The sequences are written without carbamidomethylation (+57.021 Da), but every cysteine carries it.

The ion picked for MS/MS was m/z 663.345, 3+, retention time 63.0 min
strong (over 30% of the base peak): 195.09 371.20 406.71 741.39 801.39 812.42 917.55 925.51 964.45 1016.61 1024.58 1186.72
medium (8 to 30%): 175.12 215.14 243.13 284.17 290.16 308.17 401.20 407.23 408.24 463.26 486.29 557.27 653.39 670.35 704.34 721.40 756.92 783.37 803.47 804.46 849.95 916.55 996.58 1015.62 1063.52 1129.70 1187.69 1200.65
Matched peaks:
284.17 → y2 +HK
557.27 → y5 +TGD
704.34 → y6 +F
801.39 → y7 +P
401.20 → y7^2
964.45 → y8 +Y
1063.52 → y9 +V
670.35 → b6
741.39 → b7 +A
371.20 → b7^2
812.42 → b8 +A
406.71 → b8^2
925.51 → b9 +L
463.26 → b9^2
1024.58 → b10 +V
783.37 → y7-18
996.58 → a10
Interpretation: RTEPSVAALVYPFTGDHK - 99%
Molecular formula: C90H138N24O27 | Intensity explained: 55% | Protein's organism: Nasonia vitripennis | Measured neutral mass: 1987.013 Da | Stretches of unproven order: R1-V6, T14-D16, H17-K18

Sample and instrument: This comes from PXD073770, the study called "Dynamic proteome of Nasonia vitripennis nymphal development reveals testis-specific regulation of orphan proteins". The sample comes from Nasonia vitripennis. Digested with trypsin. Acquired on Q Exactive HF.